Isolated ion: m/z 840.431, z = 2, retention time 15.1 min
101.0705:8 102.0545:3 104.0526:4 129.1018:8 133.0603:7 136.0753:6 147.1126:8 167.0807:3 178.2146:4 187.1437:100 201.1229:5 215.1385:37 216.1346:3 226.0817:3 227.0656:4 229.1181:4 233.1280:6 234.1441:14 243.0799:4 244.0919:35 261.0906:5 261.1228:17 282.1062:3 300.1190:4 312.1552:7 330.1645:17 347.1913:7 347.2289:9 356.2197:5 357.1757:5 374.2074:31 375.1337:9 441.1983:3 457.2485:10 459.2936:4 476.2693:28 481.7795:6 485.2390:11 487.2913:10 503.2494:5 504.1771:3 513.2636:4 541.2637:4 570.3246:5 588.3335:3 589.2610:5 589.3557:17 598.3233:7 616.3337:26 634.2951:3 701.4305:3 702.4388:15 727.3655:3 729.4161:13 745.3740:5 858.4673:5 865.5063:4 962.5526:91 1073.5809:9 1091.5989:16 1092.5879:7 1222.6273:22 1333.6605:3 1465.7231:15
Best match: TLDQMEPYLIELSK
Assignment confidence: 99%
Molecular formula: C75H122N16O25S; Theoretical neutral mass: 1678.8488 Da; Intensity explained: 85%; Bond coverage: 12 of 13; Observed mass: 1678.847 Da; Residues the ladder does not order: T1-L2
Fragment matches: 147.1126 = y1 | 234.1441 = y2 | 347.2289 = y3 | 476.2693 = y4 | 589.3557 = y5 | 702.4388 = y6 | 865.5063 = y7 | 962.5526 = y8 | 481.7795 = y8^2 | 1091.5989 = y9 | 1222.6273 = y10 | 1465.7231 = y12 | 215.1385 = b2 | 330.1645 = b3 | 589.2610 = b5 | 129.1018 = y1-18 | 216.1346 = y2-18 | 1073.5809 = y9-18 | 312.1552 = b3-18 | 441.1983 = b4-17 | 187.1437 = a2 | 201.1229 = internal-LS | 229.1181 = internal-LD | 233.1280 = internal-PY-28 | 243.0799 = internal-ME-18 | 244.0919 = internal-DQ | 261.0906 = internal-ME | 261.1228 = internal-PY | 356.2197 = internal-LIE | 357.1757 = internal-LDQ | 374.2074 = internal-PYL | 375.1337 = internal-DQM | 487.2913 = internal-PYLI | 503.2494 = internal-EPYL | 504.1771 = internal-DQME | 616.3337 = internal-PYLIE | 729.4161 = internal-PYLIEL | 101.0705 = Imm-Q | 102.0545 = Imm-E | 104.0526 = Imm-M | 136.0753 = Imm-Y

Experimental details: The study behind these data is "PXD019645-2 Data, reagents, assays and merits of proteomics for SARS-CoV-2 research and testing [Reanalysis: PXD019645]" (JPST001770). Proteolysis was carried out with trypsin. Data acquired on Orbitrap Fusion Lumos.